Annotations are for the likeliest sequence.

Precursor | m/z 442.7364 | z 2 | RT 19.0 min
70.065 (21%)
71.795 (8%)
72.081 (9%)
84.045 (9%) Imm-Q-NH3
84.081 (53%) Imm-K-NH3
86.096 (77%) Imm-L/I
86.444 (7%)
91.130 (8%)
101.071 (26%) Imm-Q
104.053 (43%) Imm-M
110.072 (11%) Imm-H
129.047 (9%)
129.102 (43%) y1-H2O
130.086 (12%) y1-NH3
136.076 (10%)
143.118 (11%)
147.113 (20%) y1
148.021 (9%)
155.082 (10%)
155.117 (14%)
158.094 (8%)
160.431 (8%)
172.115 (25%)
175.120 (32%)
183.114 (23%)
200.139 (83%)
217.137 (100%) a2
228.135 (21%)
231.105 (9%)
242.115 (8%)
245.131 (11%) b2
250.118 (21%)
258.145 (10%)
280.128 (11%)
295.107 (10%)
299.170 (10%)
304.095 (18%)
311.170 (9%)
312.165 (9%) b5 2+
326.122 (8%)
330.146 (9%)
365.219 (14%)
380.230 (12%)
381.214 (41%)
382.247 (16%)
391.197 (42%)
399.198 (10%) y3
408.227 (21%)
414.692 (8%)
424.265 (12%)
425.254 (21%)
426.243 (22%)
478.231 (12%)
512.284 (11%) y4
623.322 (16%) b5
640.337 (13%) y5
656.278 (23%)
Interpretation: MIQIHDK
Confidence: 0.45
Lower-ranked matches: MIQLHDK (0.45)
Mass alone cannot separate the I and L versions.
Precursor neutral mass: 883.458 Da

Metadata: Sample from Maribacter sp. MAR_2009_72. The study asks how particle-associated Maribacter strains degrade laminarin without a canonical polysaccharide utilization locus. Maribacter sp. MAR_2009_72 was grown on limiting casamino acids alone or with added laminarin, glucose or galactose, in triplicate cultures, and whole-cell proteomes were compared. Recorded for this sample: strain: MAR_2009_72 (DSM 29384); material: cells; medium: HaHa_100V with 0.3 g/L casamino acids; treatment: galactose; dose: 2 g/L; time: harvest at OD600 0.25. The sample was digested using trypsin. These are HCD spectra acquired on Q Exactive HF.